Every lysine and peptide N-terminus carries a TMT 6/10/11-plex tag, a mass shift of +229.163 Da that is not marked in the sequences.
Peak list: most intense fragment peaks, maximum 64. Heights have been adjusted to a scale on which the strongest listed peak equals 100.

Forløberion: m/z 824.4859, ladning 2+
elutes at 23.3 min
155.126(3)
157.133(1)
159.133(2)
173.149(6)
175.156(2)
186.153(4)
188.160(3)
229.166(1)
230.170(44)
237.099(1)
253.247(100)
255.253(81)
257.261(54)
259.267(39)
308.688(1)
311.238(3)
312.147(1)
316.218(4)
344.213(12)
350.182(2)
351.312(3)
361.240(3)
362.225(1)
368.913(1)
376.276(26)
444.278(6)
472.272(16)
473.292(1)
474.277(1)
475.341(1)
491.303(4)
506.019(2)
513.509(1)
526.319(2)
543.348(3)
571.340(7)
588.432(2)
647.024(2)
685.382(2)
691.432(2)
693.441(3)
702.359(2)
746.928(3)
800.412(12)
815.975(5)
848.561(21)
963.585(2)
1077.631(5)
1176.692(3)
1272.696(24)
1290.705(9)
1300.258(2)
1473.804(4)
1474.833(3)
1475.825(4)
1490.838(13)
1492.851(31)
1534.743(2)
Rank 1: NQVNDKDK, probability 99%
Mods: only the fixed ones | Molecular formula: C62[13C]12H125N16[15N]3O22 | Monoisotopic mass: 1646.9560 Da | Precursor mass error: +0.7 ppm | Explained intensity: 34% | Bonds covered: 7 of 7 | Observed mass: 1646.957 Da
Fragment annotation:
- whole tag, 230.17
- a1, 316.22
- b1, 344.21
- y1, 376.28
- a2, 444.28
- b2, 472.27
- y2-18, 473.29
- y2-17, 474.28
- y2, 491.30
- a3, 543.35
- b3, 571.34
- b4, 685.38
- internal NDKD, 702.36
- b5, 800.41
- parent-17^2, 815.98
- y3, 848.56
- y4, 963.59
- y5, 1077.63
- y6, 1176.69
- b7, 1272.70

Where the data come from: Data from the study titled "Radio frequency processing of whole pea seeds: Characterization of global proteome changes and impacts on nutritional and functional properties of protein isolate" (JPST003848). Sampled organism(s): Lathyrus oleraceus subsp. oleraceus. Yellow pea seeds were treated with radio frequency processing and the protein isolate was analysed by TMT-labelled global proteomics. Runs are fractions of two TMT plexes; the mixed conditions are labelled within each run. Sample conditions: material: seed protein isolate. Digest: trypsin. Measurements were performed with Q Exactive as the instrument.